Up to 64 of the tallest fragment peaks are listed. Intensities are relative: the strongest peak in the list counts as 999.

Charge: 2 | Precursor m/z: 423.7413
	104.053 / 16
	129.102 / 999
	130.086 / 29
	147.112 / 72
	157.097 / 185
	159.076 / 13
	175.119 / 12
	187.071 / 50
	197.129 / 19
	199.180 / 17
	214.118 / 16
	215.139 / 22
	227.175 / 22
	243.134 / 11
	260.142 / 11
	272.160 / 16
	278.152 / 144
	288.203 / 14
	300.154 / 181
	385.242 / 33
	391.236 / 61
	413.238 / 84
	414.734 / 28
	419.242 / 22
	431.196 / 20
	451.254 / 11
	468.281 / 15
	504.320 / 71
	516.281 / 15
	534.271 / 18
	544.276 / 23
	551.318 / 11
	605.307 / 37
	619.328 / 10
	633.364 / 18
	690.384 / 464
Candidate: GVGELLMK
Estimated confidence: 0.99
Modifications: none; Calculated mass: 845.4681 Da; Error: -0.0 ppm; Intensity explained: 90%; Bonds covered: 6 of 7; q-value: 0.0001; Measured neutral mass: 845.468 Da; Order not shown by the fragments: G1-V2
Peak annotations:
104.053 imm. M
129.102 a2
130.086 y1-NH3
147.112 y1
157.097 b2
159.076 int(GE-CO)
187.071 int(GE)
199.180 int(LL-CO)
214.118 b3
215.139 int(EL-CO)
227.175 int(LL)
243.134 int(EL)
260.142 y2-H2O
278.152 y2
300.154 int(GEL)
391.236 y3
413.238 int(GELL)
414.734 prec-H2O++
504.320 y4
551.318 b6-H2O
633.364 y5
690.384 y6

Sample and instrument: Sampled organism(s): Marchantia polymorpha. The sample: run type: fraction series; material: thallus with rhizoids; pooled conditions: Tak-1, Tak-2, Mpfer-1, Mpmri-1; extract: strong cation exchange fractionation; fraction: SCX fraction 7. Enzyme used for proteolysis: trypsin. Peptides were fragmented with HCD and the spectra were recorded on Q Exactive Plus.